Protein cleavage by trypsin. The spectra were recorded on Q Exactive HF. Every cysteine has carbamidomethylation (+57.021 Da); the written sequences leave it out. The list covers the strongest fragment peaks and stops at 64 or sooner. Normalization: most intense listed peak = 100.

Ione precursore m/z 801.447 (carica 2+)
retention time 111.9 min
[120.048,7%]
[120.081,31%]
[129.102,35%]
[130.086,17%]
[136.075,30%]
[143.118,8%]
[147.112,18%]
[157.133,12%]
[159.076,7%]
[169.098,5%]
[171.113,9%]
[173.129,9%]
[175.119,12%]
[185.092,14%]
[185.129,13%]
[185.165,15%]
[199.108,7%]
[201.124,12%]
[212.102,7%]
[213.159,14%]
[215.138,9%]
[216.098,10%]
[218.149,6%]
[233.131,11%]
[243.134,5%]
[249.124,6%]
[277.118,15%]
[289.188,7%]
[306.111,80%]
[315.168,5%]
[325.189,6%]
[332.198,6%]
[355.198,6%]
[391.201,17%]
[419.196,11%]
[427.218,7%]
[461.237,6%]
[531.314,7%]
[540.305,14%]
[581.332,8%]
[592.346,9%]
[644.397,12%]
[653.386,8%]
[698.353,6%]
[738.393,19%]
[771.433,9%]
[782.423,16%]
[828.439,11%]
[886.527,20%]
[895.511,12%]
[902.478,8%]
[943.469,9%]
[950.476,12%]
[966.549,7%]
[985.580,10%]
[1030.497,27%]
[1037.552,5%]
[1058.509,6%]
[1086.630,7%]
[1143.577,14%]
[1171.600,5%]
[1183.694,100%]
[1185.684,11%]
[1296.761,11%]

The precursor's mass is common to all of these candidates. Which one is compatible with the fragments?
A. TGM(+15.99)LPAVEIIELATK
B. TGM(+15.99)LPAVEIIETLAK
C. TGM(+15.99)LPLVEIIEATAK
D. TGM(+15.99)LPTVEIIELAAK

Answer: D (TGM(+15.99)LPTVEIIELAAK).

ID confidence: confident, 99%
Labelled peaks: 147.112 y1, 218.149 y2, 289.188 y3, 531.314 y5, 644.397 y6, 886.527 y8, 985.580 y9, 1086.630 y10, 1183.694 y11, 592.346 y11²⁺, 1296.761 y12, 159.076 b2, 306.111 b3, 419.196 b4, 129.102 y1-H2O, 130.086 y1-NH3, 201.124 y2-NH3, 355.198 b4-CH4SO, 698.353 b7-H2O, 391.201 a4, 427.218 int PTVE, 540.305 int PTVEI, 653.386 int PTVEII